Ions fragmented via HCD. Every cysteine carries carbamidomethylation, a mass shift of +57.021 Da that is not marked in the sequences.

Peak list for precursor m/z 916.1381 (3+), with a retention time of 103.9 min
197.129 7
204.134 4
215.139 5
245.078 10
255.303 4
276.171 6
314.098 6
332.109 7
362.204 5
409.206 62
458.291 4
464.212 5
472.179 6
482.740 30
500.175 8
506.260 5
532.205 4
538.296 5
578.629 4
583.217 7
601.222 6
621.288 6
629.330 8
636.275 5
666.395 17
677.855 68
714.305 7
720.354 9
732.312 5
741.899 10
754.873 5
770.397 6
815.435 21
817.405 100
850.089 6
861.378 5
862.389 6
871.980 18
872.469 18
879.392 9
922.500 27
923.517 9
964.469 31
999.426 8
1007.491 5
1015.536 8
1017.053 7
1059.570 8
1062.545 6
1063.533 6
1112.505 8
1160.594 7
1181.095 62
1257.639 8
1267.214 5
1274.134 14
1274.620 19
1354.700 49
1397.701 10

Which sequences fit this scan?
VASKEDSWTLFKPPPVFPVDNSSAK
Certainty: 0.99
Other possibilities: none

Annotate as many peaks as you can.
506.26  y5
621.29  y6
720.35  y7
817.41  y8
409.21  y8(2+)
964.47  y9
482.74  y9(2+)
1063.53  y10
1160.59  y11
1257.64  y12
629.33  y12(2+)
1354.70  y13
677.86  y13(2+)
741.90  y14(2+)
815.44  y15(2+)
871.98  y16(2+)
922.50  y17(2+)
1015.54  y18(2+)
1181.10  y21(2+)
197.13  int. PV
215.14  int. TL
245.08  int. ED
276.17  int. FK
314.10  int. EDS-18
332.11  int. EDS